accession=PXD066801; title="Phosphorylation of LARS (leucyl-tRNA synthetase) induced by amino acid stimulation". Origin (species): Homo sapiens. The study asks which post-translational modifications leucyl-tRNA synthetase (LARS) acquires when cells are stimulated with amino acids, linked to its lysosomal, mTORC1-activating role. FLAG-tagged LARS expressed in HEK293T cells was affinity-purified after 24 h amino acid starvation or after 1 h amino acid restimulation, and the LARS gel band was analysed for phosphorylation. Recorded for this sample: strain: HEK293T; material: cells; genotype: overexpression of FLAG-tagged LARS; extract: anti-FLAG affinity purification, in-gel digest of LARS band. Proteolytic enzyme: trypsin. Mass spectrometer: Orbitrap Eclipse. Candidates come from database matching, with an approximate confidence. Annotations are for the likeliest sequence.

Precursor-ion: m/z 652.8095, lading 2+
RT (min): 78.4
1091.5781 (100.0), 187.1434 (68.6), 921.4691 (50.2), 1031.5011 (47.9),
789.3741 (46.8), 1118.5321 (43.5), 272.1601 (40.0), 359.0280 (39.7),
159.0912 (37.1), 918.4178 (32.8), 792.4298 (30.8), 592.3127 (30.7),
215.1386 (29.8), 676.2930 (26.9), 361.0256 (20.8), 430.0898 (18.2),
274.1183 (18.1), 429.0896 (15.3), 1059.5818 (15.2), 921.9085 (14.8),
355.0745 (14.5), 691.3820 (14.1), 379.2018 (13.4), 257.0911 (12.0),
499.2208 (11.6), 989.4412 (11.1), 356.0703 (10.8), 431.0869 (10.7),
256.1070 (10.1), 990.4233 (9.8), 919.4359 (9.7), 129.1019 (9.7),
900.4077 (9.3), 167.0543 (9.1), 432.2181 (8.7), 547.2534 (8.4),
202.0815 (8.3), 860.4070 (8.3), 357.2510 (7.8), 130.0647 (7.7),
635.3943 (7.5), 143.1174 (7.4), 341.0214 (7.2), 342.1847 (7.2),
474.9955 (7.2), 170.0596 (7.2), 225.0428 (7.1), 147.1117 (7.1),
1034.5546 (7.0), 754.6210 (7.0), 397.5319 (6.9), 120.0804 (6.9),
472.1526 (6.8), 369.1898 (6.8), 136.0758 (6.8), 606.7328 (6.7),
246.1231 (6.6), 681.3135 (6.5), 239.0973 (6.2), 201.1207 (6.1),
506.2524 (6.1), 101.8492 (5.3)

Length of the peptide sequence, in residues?
10 residues long.

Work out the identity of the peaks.
432.2181 y(3) | 547.2534 y(4) | 676.2930 y(5) | 789.3741 y(6) | 918.4178 y(7) | 1031.5011 y(8) | 1118.5321 y(9) | 274.1183 b(2) | 900.4077 y(7)-H2O | 256.1070 b(2)-H2O | 369.1898 b(3)-H2O | 246.1231 a(2) | 159.0912 Imm-W

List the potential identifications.
WSLELEDQER
Confidence in the match: high, 99%
Competing matches: nothing close

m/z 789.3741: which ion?
m/z: 789.3741 | Ion: y(6) | Description: the last 6 residues (LEDQER), charge 1+

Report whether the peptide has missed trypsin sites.
None were missed.